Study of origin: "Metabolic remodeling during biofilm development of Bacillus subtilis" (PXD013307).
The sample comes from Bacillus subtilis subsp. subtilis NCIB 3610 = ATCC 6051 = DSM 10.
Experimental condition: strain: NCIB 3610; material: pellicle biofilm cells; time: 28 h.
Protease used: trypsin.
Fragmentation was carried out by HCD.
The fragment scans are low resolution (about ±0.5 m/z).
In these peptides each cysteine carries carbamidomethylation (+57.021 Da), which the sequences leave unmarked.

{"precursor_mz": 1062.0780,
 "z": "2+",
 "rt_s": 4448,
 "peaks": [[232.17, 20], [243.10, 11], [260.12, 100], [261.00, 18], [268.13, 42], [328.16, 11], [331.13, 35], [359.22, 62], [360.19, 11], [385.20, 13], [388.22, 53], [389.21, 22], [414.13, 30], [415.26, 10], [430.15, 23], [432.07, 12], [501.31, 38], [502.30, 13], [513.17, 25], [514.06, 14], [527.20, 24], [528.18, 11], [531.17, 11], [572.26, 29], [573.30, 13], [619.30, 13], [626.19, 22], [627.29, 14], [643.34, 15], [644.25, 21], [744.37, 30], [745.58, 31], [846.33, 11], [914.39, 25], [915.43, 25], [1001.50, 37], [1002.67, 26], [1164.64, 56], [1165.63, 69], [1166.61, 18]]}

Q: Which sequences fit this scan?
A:
* VCVATLSDIYSGITAAIGALK (near certain, 98%)

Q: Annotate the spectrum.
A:
- y(2), 260.12
- y(4), 388.22
- y(5), 501.31
- y(6), 572.26
- y(7), 643.34
- y(8), 744.37
- y(10), 914.39
- y(11), 1001.50
- y(12), 1164.64
- b(3), 359.22
- b(4), 430.15
- b(5), 531.17
- b(6), 644.25
- b(8), 846.33
- y(2)-NH3, 243.10
- b(5)-H2O, 513.17
- b(6)-H2O, 626.19
- a(2), 232.17
- y(3) or a(3), 331.13
- b(3) isotope, 360.19
- y(5) isotope, 502.30
- y(6) isotope, 573.30
- y(11) isotope, 1002.67

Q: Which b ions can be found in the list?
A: b3, b4, b5, b6 and b8.